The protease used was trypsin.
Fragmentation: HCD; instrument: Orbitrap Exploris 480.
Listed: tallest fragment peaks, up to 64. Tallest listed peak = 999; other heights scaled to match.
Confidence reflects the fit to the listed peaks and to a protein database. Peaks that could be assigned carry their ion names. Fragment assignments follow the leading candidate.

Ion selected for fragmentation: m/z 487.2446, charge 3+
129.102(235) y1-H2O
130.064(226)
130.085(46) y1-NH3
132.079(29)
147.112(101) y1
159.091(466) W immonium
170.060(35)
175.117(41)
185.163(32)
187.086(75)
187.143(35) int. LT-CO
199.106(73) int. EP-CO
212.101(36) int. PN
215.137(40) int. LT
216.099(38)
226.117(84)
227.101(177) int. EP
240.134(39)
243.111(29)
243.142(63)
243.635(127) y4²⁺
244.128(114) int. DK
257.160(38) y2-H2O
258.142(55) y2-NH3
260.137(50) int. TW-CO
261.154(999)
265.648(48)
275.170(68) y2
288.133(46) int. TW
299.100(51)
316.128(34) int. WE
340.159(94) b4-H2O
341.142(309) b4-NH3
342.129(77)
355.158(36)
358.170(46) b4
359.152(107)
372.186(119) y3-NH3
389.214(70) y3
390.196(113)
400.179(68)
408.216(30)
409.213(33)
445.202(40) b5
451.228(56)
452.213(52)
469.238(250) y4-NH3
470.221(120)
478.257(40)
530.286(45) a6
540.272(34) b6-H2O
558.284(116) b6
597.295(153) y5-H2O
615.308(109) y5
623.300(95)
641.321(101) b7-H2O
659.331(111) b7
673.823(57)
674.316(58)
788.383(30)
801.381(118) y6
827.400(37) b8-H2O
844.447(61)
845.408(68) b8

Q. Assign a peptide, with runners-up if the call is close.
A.
1) GDKGSLTWEPNQK (confidence 99%)

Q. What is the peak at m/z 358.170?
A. m/z 358.170 is labelled b4, which refers to the first 4 residues (GDKG), charge 1+.

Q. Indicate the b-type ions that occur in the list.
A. b4, b5, b6, b7 and b8.

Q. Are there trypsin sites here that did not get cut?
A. missed=1; after K3.

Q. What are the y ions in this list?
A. y1, y2, y3, y4, y5 and y6.